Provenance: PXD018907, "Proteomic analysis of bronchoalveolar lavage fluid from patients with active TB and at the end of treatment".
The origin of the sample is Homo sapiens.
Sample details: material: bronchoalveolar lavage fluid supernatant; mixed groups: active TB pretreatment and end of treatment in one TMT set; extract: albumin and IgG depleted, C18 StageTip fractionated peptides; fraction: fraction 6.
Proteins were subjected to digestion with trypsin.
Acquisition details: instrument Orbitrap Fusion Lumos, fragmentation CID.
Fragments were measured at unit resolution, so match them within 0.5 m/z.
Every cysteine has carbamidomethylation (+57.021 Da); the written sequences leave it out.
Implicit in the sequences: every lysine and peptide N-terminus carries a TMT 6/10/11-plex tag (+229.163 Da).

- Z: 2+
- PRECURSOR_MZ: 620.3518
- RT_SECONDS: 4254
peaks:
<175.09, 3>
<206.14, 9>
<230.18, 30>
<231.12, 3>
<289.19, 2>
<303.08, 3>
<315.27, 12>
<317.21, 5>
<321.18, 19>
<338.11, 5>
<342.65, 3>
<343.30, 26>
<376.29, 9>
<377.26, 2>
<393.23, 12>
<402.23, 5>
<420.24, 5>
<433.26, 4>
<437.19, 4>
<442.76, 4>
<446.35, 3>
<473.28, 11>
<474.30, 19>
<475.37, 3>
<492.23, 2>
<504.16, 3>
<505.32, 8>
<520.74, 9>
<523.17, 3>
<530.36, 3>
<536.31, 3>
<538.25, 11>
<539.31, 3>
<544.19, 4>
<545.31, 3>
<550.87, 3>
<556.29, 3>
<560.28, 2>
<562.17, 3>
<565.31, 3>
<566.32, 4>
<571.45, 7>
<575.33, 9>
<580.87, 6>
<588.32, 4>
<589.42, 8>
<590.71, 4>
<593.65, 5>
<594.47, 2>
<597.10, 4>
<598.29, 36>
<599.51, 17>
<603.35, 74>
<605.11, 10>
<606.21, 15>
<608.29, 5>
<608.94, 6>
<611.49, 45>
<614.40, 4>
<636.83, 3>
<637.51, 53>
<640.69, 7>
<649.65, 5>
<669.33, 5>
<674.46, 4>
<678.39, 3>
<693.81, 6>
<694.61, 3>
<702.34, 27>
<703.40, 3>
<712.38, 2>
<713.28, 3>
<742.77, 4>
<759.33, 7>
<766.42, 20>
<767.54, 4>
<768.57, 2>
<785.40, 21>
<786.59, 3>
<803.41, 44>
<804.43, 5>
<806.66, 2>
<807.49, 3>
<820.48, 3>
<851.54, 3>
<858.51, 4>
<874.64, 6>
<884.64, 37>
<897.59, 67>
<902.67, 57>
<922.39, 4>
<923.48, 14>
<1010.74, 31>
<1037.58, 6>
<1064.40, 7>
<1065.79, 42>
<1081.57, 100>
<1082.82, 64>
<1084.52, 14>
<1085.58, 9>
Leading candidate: LMEVTVYR
How sure: 0.99
Modified residues: only the fixed ones
Formula: C53[13C]4H95N12[15N]O15S
Intensity explained: 47%
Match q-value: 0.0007
Precursor neutral mass: 1238.689 Da
Cleavage: one end was not made by the enzyme
Order not shown by the fragments: none
Labelled peaks:
b3 603.35
y7 897.59
b6 902.67
y5 637.51
parent-H2O(2+) 611.49
b5 803.41
b7 1065.79
b4 702.34
b1 343.30
b5-H2O 785.40
y6 766.42
y2-NH3 321.18
b2 474.30
a1 315.27
y4 538.25
a3 575.33
b5 M+1 804.43
y3-NH3 420.24
y2 338.11
y3 437.19
y6 M+1 767.54
y1 175.09
a2 446.35
b5-H2O M+1 786.59
b2 M+1 475.37
b4 M+1 703.40
y4 M+1 539.31